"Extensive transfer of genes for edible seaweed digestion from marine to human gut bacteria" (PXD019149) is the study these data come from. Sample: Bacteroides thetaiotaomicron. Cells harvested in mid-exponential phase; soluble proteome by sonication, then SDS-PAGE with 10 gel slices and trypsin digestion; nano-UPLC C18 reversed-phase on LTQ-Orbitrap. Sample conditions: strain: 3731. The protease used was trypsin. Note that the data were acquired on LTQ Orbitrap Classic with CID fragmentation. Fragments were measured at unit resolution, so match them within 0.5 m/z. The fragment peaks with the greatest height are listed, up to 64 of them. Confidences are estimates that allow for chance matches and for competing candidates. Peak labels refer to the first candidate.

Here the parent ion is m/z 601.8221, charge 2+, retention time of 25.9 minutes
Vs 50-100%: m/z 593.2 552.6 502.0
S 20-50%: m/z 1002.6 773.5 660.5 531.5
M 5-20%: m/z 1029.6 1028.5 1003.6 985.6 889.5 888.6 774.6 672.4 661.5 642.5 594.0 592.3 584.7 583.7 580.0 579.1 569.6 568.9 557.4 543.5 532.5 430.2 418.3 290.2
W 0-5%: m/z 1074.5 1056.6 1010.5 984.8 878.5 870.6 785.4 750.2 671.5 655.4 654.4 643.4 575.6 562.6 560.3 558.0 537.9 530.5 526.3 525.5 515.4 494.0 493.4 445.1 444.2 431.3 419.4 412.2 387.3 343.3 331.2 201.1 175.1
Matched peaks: [(175.1, "y1"), (201.1, "b2"), (290.2, "y2"), (387.3, "y6^2"), (412.2, "b4-H2O"), (418.3, "y3"), (419.4, "y3 iso1"), (430.2, "b4"), (431.3, "b4 iso1"), (502.0, "y8^2"), (525.5, "b5-H2O"), (531.5, "y4"), (532.5, "y4 iso1"), (543.5, "b5"), (552.6, "y9^2"), (593.2, "precursor-H2O^2"), (642.5, "y5-H2O"), (654.4, "b6-H2O"), (660.5, "y5"), (661.5, "y5 iso1"), (672.4, "b6"), (773.5, "y6"), (774.6, "y6 iso1"), (785.4, "b7"), (870.6, "y7-H2O"), (888.6, "y7"), (889.5, "y7 iso1"), (985.6, "y8-NH3"), (1002.6, "y8"), (1003.6, "y8 iso1"), (1028.5, "b9"), (1029.6, "b9 iso1")]
First choice: VTNDIELKDR, 0.99
Modified residues: none | Calculated monoisotopic mass: 1201.6303 Da | Explained intensity: 78% | Cleavages seen: 9 of 9 | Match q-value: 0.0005 | Protein: Small ribosomal subunit protein uS5 (rpsE, Q8A493) | Residues: 10-19 | Organism: Bacteroides thetaiotaomicron | Order not shown by the fragments: none